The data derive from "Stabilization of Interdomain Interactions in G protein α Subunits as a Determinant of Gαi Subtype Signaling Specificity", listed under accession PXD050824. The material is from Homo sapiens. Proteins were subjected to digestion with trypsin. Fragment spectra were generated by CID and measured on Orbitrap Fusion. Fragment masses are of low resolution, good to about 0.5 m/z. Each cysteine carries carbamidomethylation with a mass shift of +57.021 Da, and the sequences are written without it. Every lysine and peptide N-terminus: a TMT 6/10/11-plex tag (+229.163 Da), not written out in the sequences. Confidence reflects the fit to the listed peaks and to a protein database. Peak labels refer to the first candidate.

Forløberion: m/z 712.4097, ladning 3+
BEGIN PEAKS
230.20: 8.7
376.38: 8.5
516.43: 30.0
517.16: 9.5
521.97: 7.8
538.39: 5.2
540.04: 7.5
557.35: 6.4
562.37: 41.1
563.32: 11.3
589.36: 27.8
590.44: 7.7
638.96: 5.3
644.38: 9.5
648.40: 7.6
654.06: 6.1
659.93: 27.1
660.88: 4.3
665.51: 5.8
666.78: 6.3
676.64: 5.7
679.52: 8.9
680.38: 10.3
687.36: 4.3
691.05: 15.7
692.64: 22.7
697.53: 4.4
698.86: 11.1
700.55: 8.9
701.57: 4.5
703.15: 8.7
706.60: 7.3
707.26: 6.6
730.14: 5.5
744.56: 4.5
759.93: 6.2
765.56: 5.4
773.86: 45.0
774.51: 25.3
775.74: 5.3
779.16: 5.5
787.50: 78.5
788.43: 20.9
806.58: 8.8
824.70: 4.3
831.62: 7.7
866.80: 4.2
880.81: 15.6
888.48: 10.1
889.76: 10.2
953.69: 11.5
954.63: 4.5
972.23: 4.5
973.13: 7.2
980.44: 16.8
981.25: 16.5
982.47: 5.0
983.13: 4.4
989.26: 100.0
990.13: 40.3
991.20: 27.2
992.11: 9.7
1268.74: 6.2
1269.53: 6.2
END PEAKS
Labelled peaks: y1 +K at 376.38, y3 +GE at 562.37, y5 +ED at 806.58, y7++ +LR at 538.39, y9++ +KN at 773.86, y9+++ at 516.43, y10++ +D at 831.62, y11++ +I at 888.48, b3 +MID at 589.36, b7++ at 665.51, b8++ +E at 730.14, b9++ +D at 787.50, b11++ +GE at 880.81, p-H2O+++ at 706.60, y3 isotope at 563.32, b3 isotope at 590.44
Candidate peptides:
  MIDKNLREDGEK | 99%
Modified residues: only the fixed ones
Chemical formula: C83[13C]12H162N21[15N]3O28S
Calculated monoisotopic mass: 2134.2025 Da
From protein: Guanine nucleotide-binding protein G(i) subunit alpha-2 (GNAI2, P04899)
Residues: 18-29
Protein's organism: Homo sapiens
Precursor neutral mass: 2134.207 Da
Residues whose order the peaks leave open: K4-N5, L6-R7, G10-E11